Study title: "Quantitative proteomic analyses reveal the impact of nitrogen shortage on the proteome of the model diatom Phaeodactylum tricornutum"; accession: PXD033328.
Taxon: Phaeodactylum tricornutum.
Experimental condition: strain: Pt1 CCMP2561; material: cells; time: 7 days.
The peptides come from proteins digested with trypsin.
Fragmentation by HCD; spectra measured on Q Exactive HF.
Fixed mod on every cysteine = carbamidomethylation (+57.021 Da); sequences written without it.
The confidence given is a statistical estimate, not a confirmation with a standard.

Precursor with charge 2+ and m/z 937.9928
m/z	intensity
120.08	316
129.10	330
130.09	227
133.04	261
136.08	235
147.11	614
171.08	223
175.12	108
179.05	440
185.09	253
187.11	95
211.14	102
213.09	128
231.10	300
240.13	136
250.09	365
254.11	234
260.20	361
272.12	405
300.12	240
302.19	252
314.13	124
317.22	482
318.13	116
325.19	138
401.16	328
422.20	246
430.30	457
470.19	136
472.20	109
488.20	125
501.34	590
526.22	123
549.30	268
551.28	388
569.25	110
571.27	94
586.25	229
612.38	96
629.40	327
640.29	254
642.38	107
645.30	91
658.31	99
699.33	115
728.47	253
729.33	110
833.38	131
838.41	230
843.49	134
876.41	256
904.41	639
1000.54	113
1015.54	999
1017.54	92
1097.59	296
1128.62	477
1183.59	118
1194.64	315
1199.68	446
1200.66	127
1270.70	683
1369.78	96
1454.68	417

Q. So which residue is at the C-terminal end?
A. Lysine (K)

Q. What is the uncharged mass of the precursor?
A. It comes to 1873.971 Da, via (m/z − 1.00728) × 2.

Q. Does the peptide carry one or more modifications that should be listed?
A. None to report.

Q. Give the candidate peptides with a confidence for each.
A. STTESVAALGDDVQALGLK
Estimated confidence: 0.99
Runners-up: none close

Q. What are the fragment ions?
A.
129.10,y1-H2O
130.09,y1-NH3
147.11,y1
171.08,b2-H2O
187.11,int SV
213.09,int TE-H2O
231.10,int TE
260.20,y2
272.12,b3-H2O
300.12,int TES-H2O
317.22,y3
318.13,int TES
401.16,b4-H2O
430.30,y4
488.20,b5-H2O
501.34,y5
612.38,y6-NH3
629.40,y6
658.31,b7-H2O
728.47,y7
729.33,b8-H2O
843.49,y8
1015.54,y10
1128.62,y11
1199.68,y12
1270.70,y13
1369.78,y14

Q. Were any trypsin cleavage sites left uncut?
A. It has none.

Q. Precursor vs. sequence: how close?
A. m/z (calc) = 937.9889; error = +4.1 ppm.

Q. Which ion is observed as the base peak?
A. The peak at m/z 1015.54 belongs to y10, i.e. the last 10 residues (GDDVQALGLK), charge 1+.

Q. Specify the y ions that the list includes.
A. y1, y2, y3, y4, y5, y6, y7, y8, y10, y11, y12, y13 and y14.